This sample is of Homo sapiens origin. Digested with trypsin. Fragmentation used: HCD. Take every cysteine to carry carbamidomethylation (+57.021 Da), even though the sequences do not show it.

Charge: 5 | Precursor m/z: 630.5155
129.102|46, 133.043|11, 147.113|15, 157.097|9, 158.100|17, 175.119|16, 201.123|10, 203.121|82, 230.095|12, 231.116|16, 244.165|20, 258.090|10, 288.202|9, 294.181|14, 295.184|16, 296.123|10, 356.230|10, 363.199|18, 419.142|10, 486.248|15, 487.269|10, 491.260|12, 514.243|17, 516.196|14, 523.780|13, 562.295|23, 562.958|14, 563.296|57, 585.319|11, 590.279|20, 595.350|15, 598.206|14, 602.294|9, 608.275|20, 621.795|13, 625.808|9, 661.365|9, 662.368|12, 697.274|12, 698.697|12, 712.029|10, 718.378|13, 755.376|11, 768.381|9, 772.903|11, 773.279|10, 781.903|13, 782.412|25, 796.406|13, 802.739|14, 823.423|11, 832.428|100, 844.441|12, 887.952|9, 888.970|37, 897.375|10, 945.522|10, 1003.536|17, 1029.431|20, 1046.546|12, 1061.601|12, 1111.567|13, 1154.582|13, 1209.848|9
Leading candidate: MVKQPCPSESDIITEEDKSKKKGQEEK (almost certain, 99%)
Elemental formula: C131H222N36O49S2; Calculated monoisotopic mass: 3147.5428 Da; Share of listed intensity explained: 49%; From protein: PC4 and SFRS1-interacting protein (PSIP1, O75475); Position in protein: 199-225; Precursor neutral mass: 3147.541 Da
What each peak is:
y1	147.113
y5	590.279
y6	718.378
y9	1061.601
y10^2+	595.350
y13^2+	781.903
y14^2+	832.428
y15^2+	888.970
y16^2+	945.522
y18^2+	1046.546
y20^2+	1154.582
b2	231.116
b4	487.269
b20^3+	768.381
y1-H2O	129.102
y13-H2O^2+	772.903
y14-H2O^2+	823.423
a2	203.121
internal VKQ	356.230
internal SESD	419.142
internal KQPC	514.243
internal PSESD	516.196
immonium C(cam)	133.043
y13^2+ 13C	782.412